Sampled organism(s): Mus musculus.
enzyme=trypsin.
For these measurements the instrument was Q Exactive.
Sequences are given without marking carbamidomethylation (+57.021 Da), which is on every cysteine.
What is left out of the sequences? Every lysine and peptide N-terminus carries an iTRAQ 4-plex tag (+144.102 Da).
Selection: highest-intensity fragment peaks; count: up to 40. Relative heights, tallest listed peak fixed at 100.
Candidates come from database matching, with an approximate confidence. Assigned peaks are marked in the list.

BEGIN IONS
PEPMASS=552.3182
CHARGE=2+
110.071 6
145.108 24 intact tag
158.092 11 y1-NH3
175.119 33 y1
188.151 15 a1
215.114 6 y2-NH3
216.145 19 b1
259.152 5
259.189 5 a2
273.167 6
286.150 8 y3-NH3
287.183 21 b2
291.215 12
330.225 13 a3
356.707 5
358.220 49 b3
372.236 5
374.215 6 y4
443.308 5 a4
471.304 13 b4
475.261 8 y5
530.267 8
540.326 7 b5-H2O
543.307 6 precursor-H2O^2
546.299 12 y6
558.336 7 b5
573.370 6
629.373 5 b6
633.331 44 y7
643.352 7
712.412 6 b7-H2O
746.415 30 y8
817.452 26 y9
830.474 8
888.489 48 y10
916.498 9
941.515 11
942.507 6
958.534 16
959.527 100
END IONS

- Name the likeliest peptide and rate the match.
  {"AAALSATAAGR": "near certain"}